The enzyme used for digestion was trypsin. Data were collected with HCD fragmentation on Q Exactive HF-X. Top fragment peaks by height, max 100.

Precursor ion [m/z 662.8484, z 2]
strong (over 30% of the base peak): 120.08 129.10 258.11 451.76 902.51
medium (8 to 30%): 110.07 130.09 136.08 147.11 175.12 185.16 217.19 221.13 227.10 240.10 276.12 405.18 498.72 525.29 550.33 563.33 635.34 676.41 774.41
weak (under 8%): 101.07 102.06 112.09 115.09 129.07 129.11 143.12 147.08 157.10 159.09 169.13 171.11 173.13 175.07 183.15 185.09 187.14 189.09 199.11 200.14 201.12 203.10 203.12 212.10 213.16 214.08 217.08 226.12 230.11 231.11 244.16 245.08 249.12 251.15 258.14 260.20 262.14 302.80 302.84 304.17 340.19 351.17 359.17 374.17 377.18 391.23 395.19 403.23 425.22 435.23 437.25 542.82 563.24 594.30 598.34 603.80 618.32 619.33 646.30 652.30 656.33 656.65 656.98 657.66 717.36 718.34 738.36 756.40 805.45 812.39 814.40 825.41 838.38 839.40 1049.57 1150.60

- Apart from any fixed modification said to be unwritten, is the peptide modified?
  No, nothing to report.

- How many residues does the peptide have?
  Peptide length = 11 residues.

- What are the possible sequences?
  #1 SSTFPELPYRK, 99%

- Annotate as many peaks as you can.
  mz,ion
147.11,y1
563.33,y4
676.41,y5
805.45,y6
403.23,y6++
902.51,y7
451.76,y7++
1049.57,y8
525.29,y8++
619.33,y10++
175.07,b2
276.12,b3
129.10,y1-H2O
130.09,y1-NH3
258.11,b3-H2O
405.18,b4-H2O
147.08,a2
189.09,int ST
199.11,int PE-CO
221.13,int TF-CO
227.10,int PE
249.12,int TF
340.19,int PEL
374.17,int FPE
756.40,int PELPYR
102.06,imm. E
112.09,imm. R-NH3
120.08,imm. F
129.11,imm. R
136.08,imm. Y

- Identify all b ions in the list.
  b2 and b3.

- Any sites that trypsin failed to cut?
  1 in total, after R10.

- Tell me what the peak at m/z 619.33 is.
  m/z 619.33, ion y10++, the last 10 residues (STFPELPYRK), charge 2+.

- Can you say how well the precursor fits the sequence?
  Taking 662.8484 as the calculated m/z, the error equals 0.0 ppm.